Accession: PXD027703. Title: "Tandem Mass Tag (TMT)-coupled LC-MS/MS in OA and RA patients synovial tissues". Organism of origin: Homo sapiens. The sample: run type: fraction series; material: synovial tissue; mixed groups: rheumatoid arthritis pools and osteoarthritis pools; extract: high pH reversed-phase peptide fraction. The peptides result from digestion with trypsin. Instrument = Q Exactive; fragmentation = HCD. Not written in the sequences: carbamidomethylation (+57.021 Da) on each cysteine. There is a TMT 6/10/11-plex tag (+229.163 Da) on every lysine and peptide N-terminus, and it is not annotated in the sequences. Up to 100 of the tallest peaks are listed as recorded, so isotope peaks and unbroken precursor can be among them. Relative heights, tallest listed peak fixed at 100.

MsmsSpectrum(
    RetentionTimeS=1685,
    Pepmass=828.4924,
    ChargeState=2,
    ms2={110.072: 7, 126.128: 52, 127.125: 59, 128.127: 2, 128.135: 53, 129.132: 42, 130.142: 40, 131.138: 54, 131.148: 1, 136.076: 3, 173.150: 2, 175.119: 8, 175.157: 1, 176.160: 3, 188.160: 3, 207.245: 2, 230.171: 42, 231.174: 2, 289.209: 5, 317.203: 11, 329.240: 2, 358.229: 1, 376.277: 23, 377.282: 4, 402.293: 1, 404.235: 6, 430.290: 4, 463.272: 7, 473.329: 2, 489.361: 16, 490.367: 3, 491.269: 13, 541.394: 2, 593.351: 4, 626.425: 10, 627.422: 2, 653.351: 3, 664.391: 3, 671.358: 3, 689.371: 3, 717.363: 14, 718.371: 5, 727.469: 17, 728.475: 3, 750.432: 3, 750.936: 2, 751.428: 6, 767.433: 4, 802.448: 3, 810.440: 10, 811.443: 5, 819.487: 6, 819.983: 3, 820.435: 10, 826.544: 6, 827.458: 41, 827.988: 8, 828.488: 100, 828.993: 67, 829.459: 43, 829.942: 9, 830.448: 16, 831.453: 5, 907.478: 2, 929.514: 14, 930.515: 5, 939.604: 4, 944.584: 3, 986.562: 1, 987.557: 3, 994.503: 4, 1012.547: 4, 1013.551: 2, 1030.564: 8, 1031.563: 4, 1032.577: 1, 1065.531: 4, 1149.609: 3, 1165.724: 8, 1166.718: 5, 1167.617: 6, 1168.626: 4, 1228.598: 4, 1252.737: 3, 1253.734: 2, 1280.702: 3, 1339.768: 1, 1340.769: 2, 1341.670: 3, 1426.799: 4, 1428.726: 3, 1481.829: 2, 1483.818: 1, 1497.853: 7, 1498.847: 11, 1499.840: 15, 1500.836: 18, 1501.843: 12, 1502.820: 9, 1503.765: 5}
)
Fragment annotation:
376.277: y(1) +K
489.361: y(2) +L
626.425: y(3) +H
727.469: y(4) +T
826.544: y(5) +V
1165.724: y(8) +PEL
1252.737: y(9) +S
1339.768: y(10) +S
317.203: b(1) +S
404.235: b(2) +S
491.269: b(3) +S
717.363: b(5) +PE
830.448: b(6) +L
929.514: b(7) +V
1030.564: b(8) +T
1167.617: b(9) +H
1280.702: b(10) +L
1012.547: b(8)-H2O
1149.609: b(9)-H2O
289.209: a(1)
463.272: a(3)
689.371: a(5)
802.448: a(6)
819.487: p-H2O++
828.488: p++
110.072: imm(H)
230.171: whole tag
126.128: tag reporter
127.125: tag reporter
128.127: tag reporter
128.135: tag reporter
129.132: tag reporter
130.142: tag reporter
131.138: tag reporter
131.148: tag reporter
231.174: whole tag 13C
377.282: y(1) 13C
490.367: y(2) 13C
718.371: b(5) 13C
728.475: y(4) 13C
819.983: p-H2O++ 13C
828.993: p++ 13C
831.453: b(6) 13C
930.515: b(7) 13C
1013.551: b(8)-H2O 13C
1031.563: b(8) 13C
1166.718: y(8) 13C
1168.626: b(9) 13C
1253.734: y(9) 13C
1340.769: y(10) 13C
Peptide candidates: {"SSSPELVTHLK": 0.99}
PTMs: only the fixed ones
Calculated monoisotopic mass: 1654.9660 Da
Explained intensity: 72%
Backbone bonds with an ion: 9 of 10
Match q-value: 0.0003
Precursor neutral mass: 1654.970 Da
Residues whose order the peaks leave open: P4-E5